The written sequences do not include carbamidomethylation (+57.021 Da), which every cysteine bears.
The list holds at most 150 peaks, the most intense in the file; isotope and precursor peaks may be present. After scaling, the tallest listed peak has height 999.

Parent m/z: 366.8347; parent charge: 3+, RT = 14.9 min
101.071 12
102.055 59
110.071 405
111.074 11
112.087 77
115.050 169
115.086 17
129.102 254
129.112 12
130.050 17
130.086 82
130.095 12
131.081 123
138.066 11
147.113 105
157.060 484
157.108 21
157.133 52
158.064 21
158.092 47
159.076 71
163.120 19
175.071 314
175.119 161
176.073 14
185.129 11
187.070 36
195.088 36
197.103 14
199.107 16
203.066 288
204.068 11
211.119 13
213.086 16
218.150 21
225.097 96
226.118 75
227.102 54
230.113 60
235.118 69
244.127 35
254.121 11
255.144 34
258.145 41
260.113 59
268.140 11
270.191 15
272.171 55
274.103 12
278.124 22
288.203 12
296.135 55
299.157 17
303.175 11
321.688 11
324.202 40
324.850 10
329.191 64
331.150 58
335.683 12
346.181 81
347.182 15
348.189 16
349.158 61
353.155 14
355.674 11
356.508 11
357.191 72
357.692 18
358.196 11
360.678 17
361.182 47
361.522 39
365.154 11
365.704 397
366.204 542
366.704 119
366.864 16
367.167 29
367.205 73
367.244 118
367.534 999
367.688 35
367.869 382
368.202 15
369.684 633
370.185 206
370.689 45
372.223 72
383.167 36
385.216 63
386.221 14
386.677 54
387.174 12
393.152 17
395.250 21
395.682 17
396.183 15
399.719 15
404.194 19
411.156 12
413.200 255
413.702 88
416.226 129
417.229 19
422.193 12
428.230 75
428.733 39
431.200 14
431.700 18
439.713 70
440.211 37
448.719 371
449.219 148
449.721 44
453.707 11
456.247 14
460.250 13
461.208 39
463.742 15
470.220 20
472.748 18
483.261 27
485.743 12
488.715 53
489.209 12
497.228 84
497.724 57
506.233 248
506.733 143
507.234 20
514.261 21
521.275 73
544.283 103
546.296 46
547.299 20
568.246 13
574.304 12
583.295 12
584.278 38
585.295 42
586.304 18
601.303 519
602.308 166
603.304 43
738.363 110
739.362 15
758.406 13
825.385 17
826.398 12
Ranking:
  SDASHGQSGPR (firm, 99%)
Theoretical neutral mass: 1097.4850 Da
Matched intensity: 48%
Observed mass: 1097.482 Da
Identified fragments: 101.071 = Imm-Q; 110.071 = Imm-H; 111.074 = Imm-H iso1; 112.087 = Imm-R-NH3; 129.112 = Imm-R; 131.081 = internal AS-CO; 157.108 = y1-H2O; 158.092 = y1-NH3; 159.076 = internal AS; 175.071 = a2; 175.119 = y1; 176.073 = a2 iso1; 187.070 = internal DA; 195.088 = internal HG; 197.103 = internal SH-CO; 203.066 = b2; 204.068 = b2 iso1; 225.097 = internal SH; 255.144 = y2-NH3; 272.171 = y2; 274.103 = b3; 278.124 = internal ASH-H2O; 296.135 = internal ASH; 329.191 = y3; 353.155 = internal ASHG; 360.678 = y7-H2O(2+); 369.684 = y7(2+); 370.185 = y7(2+) iso1; 370.689 = y7(2+) iso2; 404.194 = y8-H2O(2+); 413.200 = y8(2+); 413.702 = y8(2+) iso1; 416.226 = y4; 417.229 = y4 iso1; 439.713 = y9-H2O(2+); 440.211 = y9-H2O(2+) iso1; 448.719 = y9(2+); 449.219 = y9(2+) iso1; 449.721 = y9(2+) iso2; 497.228 = y10-H2O(2+); 497.724 = y10-NH3(2+); 506.233 = y10(2+); 506.733 = y10(2+) iso1; 507.234 = y10(2+) iso2; 544.283 = y5; 583.295 = y6-H2O; 584.278 = y6-NH3; 601.303 = y6; 602.308 = y6 iso1; 738.363 = y7; 739.362 = y7 iso1

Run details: Source species: Homo sapiens. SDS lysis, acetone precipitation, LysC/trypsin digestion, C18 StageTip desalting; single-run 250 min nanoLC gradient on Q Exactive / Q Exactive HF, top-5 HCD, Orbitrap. For digestion, trypsin was used. Ion dissociation was performed by HCD.